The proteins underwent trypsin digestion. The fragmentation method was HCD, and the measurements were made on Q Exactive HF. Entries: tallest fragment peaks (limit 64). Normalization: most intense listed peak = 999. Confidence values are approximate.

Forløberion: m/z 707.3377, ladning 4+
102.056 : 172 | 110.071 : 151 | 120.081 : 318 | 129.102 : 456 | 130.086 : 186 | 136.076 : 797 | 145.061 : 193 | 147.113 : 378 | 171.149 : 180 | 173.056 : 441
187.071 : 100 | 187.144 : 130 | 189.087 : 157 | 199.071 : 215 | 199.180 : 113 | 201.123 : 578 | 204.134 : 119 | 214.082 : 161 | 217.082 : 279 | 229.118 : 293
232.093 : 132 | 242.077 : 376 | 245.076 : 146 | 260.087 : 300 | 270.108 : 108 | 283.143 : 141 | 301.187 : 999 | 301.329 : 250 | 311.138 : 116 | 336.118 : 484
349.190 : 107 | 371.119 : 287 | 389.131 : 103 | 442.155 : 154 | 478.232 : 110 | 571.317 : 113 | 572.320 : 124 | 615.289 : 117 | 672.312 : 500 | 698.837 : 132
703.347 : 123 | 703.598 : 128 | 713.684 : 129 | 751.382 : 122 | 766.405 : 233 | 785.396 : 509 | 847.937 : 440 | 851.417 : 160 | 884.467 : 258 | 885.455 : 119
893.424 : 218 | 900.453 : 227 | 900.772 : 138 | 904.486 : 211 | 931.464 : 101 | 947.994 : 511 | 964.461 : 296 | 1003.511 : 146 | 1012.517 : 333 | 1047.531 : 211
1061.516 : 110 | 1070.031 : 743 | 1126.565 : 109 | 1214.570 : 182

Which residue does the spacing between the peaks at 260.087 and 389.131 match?
The residue matching the gap of 129.044 is glutamate (E), residue mass 129.043.

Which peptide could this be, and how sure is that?
N(deam)GSEADIDESLYSRQLYVLGHEAMK
Estimated confidence: 98%
Runners-up: none found

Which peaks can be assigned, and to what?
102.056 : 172 Imm-E | 110.071 : 151 Imm-H | 120.081 : 318 unassigned | 129.102 : 456 y1-H2O | 130.086 : 186 y1-NH3 | 136.076 : 797 Imm-Y | 145.061 : 193 a2 | 147.113 : 378 y1 | 171.149 : 180 unassigned | 173.056 : 441 b2
187.071 : 100 int(AD) | 187.144 : 130 unassigned | 189.087 : 157 int(SE-CO) | 199.071 : 215 int(SE-H2O) | 199.180 : 113 unassigned | 201.123 : 578 int(SL) | 204.134 : 119 unassigned | 214.082 : 161 unassigned | 217.082 : 279 int(SE) | 229.118 : 293 int(DI)
232.093 : 132 a3 | 242.077 : 376 b3-H2O | 245.076 : 146 int(DE) | 260.087 : 300 b3 | 270.108 : 108 unassigned | 283.143 : 141 unassigned | 301.187 : 999 unassigned | 301.329 : 250 unassigned | 311.138 : 116 unassigned | 336.118 : 484 unassigned
349.190 : 107 y3 | 371.119 : 287 b4-H2O | 389.131 : 103 b4 | 442.155 : 154 b5-H2O | 478.232 : 110 y4 | 571.317 : 113 unassigned | 572.320 : 124 unassigned | 615.289 : 117 y5 | 672.312 : 500 y6 | 698.837 : 132 unassigned
703.347 : 123 unassigned | 703.598 : 128 unassigned | 713.684 : 129 y18+++ | 751.382 : 122 y19+++ | 766.405 : 233 y13++ | 785.396 : 509 y7 | 847.937 : 440 y14++ | 851.417 : 160 unassigned | 884.467 : 258 y8 | 885.455 : 119 unassigned
893.424 : 218 unassigned | 900.453 : 227 unassigned | 900.772 : 138 unassigned | 904.486 : 211 y15++ | 931.464 : 101 unassigned | 947.994 : 511 y16++ | 964.461 : 296 unassigned | 1003.511 : 146 y17-H2O++ | 1012.517 : 333 y17++ | 1047.531 : 211 y9
1061.516 : 110 y18-NH3++ | 1070.031 : 743 y18++ | 1126.565 : 109 y19++ | 1214.570 : 182 unassigned

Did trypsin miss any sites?
The missed-cleavage count is 1, with no cut after R14.